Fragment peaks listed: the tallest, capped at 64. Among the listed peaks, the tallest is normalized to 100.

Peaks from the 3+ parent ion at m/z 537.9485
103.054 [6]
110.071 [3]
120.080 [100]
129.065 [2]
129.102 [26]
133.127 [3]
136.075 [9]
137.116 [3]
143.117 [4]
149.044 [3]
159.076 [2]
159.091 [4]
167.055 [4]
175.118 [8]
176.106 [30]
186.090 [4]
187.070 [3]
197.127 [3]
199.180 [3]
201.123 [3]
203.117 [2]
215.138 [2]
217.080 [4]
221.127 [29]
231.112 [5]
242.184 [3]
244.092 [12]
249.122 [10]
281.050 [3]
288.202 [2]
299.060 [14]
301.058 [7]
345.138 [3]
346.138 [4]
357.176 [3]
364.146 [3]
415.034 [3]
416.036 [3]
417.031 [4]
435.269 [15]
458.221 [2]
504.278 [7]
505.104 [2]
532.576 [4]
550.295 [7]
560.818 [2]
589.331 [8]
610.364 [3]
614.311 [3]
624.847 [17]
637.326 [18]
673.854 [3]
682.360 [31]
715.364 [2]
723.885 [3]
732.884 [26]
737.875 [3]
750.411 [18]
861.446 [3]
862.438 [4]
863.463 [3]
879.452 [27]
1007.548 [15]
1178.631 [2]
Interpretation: FTDAGLKELSDFLR
Probability correct: 0.99
PTMs: none
Theoretical neutral mass: 1610.8304 Da
Precursor mass error: -4.2 ppm
Share of listed intensity explained: 70%
Taxon: Homo sapiens
Neutral mass: 1610.824 Da
Stretches of unproven order: none
Peak annotations: y1 175.118; y2 288.202; y3 435.269; y4 550.295; y5 637.326; y6 750.411; y7 879.452; y8 1007.548; y8²⁺ 504.278; y9²⁺ 560.818; y10²⁺ 589.331; y11²⁺ 624.847; y12²⁺ 682.360; y13²⁺ 732.884; b2 249.122; b3 364.146; y7-H2O 861.446; y12-NH3²⁺ 673.854; y13-H2O²⁺ 723.885; b2-H2O 231.112; b3-H2O 346.138; a2 221.127; internal-AG 129.065; internal-DA-CO 159.076; internal-DA 187.070; internal-LS 201.123; internal-TD 217.080; internal-LK 242.184; internal-DAG 244.092; internal-TDAG 345.138; internal-DAGL 357.176; F immonium 120.080

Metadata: The sample was obtained from Homo sapiens. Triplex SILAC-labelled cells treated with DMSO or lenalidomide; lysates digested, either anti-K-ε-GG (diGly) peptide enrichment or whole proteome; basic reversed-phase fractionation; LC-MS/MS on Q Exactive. Recorded for this sample: extract: whole proteome; method: triplex SILAC (light/medium/heavy), basic reversed-phase fractionation, Q Exactive; silac mix: light lenalidomide 1 uM, medium lenalidomide 10 uM, heavy DMSO; fraction: 22. Precursor fragmentation: HCD.